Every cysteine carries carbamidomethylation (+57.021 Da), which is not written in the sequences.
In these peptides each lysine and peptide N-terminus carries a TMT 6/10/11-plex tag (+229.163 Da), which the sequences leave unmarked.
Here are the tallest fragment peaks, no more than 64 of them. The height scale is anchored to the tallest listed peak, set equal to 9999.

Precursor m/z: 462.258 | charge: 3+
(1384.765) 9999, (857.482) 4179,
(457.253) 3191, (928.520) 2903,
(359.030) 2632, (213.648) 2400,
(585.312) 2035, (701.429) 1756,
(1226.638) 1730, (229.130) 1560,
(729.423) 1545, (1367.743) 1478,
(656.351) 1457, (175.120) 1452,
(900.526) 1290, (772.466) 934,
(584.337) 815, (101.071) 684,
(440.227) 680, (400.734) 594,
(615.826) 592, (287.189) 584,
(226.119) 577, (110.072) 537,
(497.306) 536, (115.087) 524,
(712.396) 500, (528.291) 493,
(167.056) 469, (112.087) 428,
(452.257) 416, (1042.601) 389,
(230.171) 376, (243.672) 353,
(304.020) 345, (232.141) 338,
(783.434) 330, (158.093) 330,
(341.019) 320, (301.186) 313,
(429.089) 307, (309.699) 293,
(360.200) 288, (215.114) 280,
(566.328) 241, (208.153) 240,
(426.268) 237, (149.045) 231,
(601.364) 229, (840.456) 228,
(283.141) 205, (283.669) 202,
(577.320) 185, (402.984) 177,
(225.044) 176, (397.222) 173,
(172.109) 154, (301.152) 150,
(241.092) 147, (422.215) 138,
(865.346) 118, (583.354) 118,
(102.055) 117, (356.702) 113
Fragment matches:
- y1, 175.12
- y2, 232.14
- y3, 360.20
- y4, 457.25
- y4(2+), 229.13
- y5, 528.29
- y6, 585.31
- y7, 656.35
- b4, 601.36
- b4(2+), 301.19
- b5, 729.42
- b6(2+), 400.73
- b7, 857.48
- b8, 928.52
- b10(2+), 577.32
- y1-NH3, 158.09
- y2-NH3, 215.11
- y4-NH3, 440.23
- b2-NH3, 426.27
- b3-NH3, 497.31
- b4-H2O, 583.35
- b4-NH3, 584.34
- b5-NH3, 712.40
- b5-NH3(2+), 356.70
- b6-NH3, 783.43
- b7-NH3, 840.46
- a5, 701.43
- a8, 900.53
- parent, 1384.77
- int. PQ, 226.12
- int. PQG, 283.14
- Q immonium, 101.07
- R-NH3 immonium, 112.09
- whole tag, 230.17
Best match: RGASQAGAPQGR
Estimated confidence: confident, 99%
PTMs: only the fixed ones | Monoisotopic mass: 1383.7534 Da | Matched intensity: 71% | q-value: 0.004 | Protein's organism: Homo sapiens | Order taken from the database: R1-S4

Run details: Origin (species): Homo sapiens. Sample conditions: material: esophageal biopsy; multiplexed: Barrett's esophagus, paired adjacent normal and non-Barrett's control biopsies. Digestion enzyme: trypsin. Instrument | Q Exactive HF-X. These are deconvoluted peaks, so an ion of higher charge, the precursor included, can appear at its 1+ m/z.